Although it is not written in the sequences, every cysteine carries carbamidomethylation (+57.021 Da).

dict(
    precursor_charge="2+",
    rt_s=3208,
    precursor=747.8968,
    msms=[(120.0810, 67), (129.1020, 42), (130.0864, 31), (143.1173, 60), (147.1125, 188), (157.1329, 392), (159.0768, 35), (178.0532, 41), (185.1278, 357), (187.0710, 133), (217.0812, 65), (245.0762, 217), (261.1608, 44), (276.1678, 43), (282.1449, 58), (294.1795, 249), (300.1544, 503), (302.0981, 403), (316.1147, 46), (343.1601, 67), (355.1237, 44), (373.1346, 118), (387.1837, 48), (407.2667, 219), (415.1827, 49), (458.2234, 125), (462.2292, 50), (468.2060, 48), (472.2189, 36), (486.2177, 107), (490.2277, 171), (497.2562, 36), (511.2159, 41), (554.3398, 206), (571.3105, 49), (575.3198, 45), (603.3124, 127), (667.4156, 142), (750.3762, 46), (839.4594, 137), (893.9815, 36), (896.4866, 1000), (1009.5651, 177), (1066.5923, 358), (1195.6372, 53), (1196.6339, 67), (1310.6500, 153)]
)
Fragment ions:
- 120.0810: F immonium
- 129.1020: y1-H2O+
- 130.0864: y1-NH3+
- 147.1125: y1+
- 157.1329: a2+
- 159.0768: internal AD-CO
- 185.1278: b2+
- 187.0710: internal AD
- 217.0812: internal DE-CO
- 245.0762: internal DE
- 261.1608: internal IF
- 276.1678: y2-H2O+
- 282.1449: b3-H2O+
- 294.1795: y2+
- 300.1544: b3+
- 302.0981: internal DEG
- 316.1147: internal ADE
- 343.1601: internal IGGD
- 373.1346: internal ADEG
- 407.2667: y3+
- 415.1827: internal DEGI
- 458.2234: a5+
- 468.2060: b5-H2O+
- 486.2177: b5+
- 554.3398: y4+
- 667.4156: y5+
- 839.4594: y7+
- 896.4866: y8+
- 1009.5651: y9+
- 1066.5923: y10+
- 1195.6372: y11+
- 1196.6339: y11+ isotope
- 1310.6500: y12+
Best candidate: LADEGIGGDIFLFK [0.99]
Chemical formula: C70H107N15O21
Calculated monoisotopic mass: 1493.7766 Da
Mass error: +1.6 ppm
Share of listed intensity explained: 88%
Bond coverage: 11 of 13
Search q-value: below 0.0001
Protein: Pup--protein ligase (pafA, A0A9R0NZE2)
Species: Amycolatopsis mediterranei
Precursor neutral mass: 1493.779 Da
Order not fixed by the main ion series: L1-A2, G8-D9

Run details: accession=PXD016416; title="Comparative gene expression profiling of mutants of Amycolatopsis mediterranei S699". The biological source of the sample is Amycolatopsis mediterranei S699. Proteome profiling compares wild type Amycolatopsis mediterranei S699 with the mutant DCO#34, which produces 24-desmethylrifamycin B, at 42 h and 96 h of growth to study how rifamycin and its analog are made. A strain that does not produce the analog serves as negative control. Conditions of this sample: material: cells. Proteins were subjected to digestion with trypsin. The data come from Q Exactive.